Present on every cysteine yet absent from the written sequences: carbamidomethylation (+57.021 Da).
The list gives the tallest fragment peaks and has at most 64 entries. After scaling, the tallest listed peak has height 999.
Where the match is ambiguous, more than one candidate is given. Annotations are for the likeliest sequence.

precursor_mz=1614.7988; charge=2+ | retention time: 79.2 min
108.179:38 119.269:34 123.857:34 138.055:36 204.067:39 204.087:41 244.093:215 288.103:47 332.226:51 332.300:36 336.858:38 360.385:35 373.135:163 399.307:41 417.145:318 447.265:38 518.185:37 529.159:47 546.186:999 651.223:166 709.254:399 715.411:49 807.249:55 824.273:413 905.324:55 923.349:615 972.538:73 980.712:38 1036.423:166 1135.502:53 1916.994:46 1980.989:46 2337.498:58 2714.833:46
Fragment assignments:
332.23	y3 +GKK
1980.99	y19
288.10	b2 +[+42.0106]-MN
417.15	b3 +E
546.19	b4 +E
709.25	b5 +Y
824.27	b6 +D
923.35	b7 +V
1036.42	b8 +I
1135.50	b9 +V
715.41	y7-64
529.16	b4-17
807.25	b6-17
905.32	b7-18
244.09	NE internal
373.14	NEE internal
Assignment: [+42.0106]-MNEEYDVIVLGTGLTECILSGIM[+15.9949]SVNGKK (90%)
Mods: acetylation on the N-terminus and oxidation on M23
Elemental formula: C138H230N34O48S3
Monoisotopic mass: 3227.5764 Da
Matched intensity: 81%
Cleavages seen: 10 of 28
From protein: Rab GDP dissociation inhibitor beta (GDI2, P50395)
Position in protein: 1-29
Organism: Homo sapiens
Neutral mass: 3227.583 Da

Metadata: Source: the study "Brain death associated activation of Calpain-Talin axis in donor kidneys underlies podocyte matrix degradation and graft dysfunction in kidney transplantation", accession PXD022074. Sample organism: Homo sapiens. Sample conditions: run type: fraction series; material: kidney cortex biopsy, pooled; fraction: gel slice 14. Digestion was done with trypsin. The instrument in this experiment was Q Exactive HF.